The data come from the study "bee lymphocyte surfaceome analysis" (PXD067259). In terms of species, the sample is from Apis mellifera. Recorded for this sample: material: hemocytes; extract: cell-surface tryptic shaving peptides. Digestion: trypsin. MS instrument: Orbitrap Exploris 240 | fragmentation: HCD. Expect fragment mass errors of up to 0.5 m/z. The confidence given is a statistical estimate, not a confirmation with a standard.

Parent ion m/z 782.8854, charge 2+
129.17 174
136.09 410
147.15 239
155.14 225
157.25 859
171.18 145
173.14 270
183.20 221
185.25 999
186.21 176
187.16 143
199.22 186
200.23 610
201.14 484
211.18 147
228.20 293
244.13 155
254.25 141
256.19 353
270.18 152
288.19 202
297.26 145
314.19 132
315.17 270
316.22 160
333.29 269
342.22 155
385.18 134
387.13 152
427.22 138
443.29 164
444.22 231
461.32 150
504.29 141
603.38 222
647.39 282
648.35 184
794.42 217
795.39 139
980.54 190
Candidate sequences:
- ALAESLDAFGEQWK (high)
PTMs: none
Share of listed intensity explained: 49%
Bond coverage: 9 of 13
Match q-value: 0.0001
Taxon: Apis mellifera
Residues whose order the peaks leave open: A1-L2, S5-L6, D7-A8, G10-E11
Ion assignments: 147.15: y(1) | 333.29: y(2) | 461.32: y(3) | 647.39: y(5) | 794.42: y(6) | 980.54: y(8) | 185.25: b(2) | 256.19: b(3) | 385.18: b(4) | 129.17: y(1)-H2O | 315.17: y(2)-H2O | 443.29: y(3)-H2O | 157.25: a(2) | 228.20: a(3) | 444.22: a(5) or y(3)-NH3 | 795.39: y(6) isotope